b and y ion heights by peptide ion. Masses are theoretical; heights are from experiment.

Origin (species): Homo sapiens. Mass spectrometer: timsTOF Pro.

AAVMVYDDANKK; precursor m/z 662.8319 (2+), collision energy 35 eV
242.1499,63 [b3] | 373.1904,43 [b4] | 389.2507,37 [y3] | 472.2588,68 [b5] | 575.3148,18 [y5] |
690.3417,40 [y6] | 853.4050,40 [y7] | 952.4734,100 [y8] | 1083.5139,54 [y9] | 1182.5823,42 [y10]

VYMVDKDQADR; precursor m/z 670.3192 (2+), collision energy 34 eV
394.1795,100 [b3] | 604.2686,69 [y5] | 732.3635,48 [y6] | 847.3904,39 [y7] | 946.4589,45 [y8] |
1077.4994,33 [y9] | 1165.5194,54 [b10]

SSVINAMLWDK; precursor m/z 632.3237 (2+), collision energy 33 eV
262.1397,100 [y2] | 387.2238,61 [b4] | 448.2191,32 [y3] | 561.3031,41 [y4] | 572.3038,45 [b6] |
692.3436,84 [y5] | 703.3444,27 [b7] | 763.3807,45 [y6] | 816.4284,41 [b8] | 877.4236,66 [y7] |
990.5077,75 [y8] | 1002.5077,35 [b9] | 1089.5762,28 [y9]

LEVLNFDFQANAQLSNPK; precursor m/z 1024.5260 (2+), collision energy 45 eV
342.2024,80 [b3] | 455.2864,35 [b4] | 558.3246,53 [y5] | 569.3293,59 [b5] | 686.3832,100 [y6] |
716.3978,63 [b6] | 871.4632,49 [y8] | 942.5003,85 [y9] | 1070.5588,25 [y10] | 1217.6273,42 [y11] |
1332.6543,73 [y12] | 1479.7227,85 [y13]

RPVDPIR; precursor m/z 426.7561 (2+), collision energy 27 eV
353.2296,30 [b3] | 385.2558,100 [y3] | 468.2565,93 [b4] | 500.2827,38 [y4] | 565.3093,37 [b5] |
599.3511,71 [y5] | 678.3933,33 [b6] | 696.4039,57 [y6]

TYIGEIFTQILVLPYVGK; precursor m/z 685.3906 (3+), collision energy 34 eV
265.1183,92 [b2] | 435.2238,100 [b4] | 563.3188,93 [y5] | 564.2664,86 [b5] | 676.4028,48 [y6] |
677.3505,45 [b6] | 775.4713,72 [y7] | 824.4189,41 [b7] | 888.5553,55 [y8] | 1001.6394,94 [y9] |
1053.5251,38 [b9]

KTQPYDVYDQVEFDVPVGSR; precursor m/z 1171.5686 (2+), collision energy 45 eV
358.2085,85 [b3] | 729.3890,49 [y7] | 733.3516,100 [b6] | 832.4199,25 [b7] | 1232.6270,51 [y11]

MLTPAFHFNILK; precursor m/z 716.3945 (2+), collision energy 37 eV
245.1318,98 [b2] | 260.1969,91 [y2] | 346.1795,58 [b3] | 487.3239,83 [y4] | 634.3923,100 [y5] |
661.3378,18 [b6] | 771.4512,69 [y6] | 989.5567,44 [y8] | 1059.5081,44 [b9] | 1086.6095,75 [y9] |
1187.6571,84 [y10]

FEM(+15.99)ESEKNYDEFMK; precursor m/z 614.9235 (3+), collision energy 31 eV
416.6809,62 [y6(2+)] | 424.1537,39 [b3] | 425.2217,55 [y3] | 449.1866,85 [b7(2+)] | 537.7499,74 [y8(2+)] |
553.1963,98 [b4] | 554.2643,35 [y4] | 602.2712,25 [y9(2+)] | 640.2283,6 [b5] | 645.7872,59 [y10(2+)] |
669.2913,49 [y5] | 710.3085,57 [y11(2+)] | 783.8262,80 [y12(2+)] | 832.3546,51 [y6] | 848.3475,100 [y13(2+)] |
848.8289,75 [b13(2+)] | 946.3975,84 [y7] | 1011.4088,36 [b8] | 1074.4924,7 [y8] | 1203.5350,53 [y9] |
1290.5671,18 [y10] | 1418.5416,33 [b11] | 1419.6096,12 [y11]

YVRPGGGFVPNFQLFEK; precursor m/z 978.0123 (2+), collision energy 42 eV
419.2401,55 [b3] | 423.2238,40 [y3] | 536.3079,11 [y4] | 664.3665,100 [y5] | 811.4349,54 [y6] |
933.4941,55 [b9] | 1022.5306,79 [y8] | 1144.5898,28 [b11] | 1532.8009,29 [b14]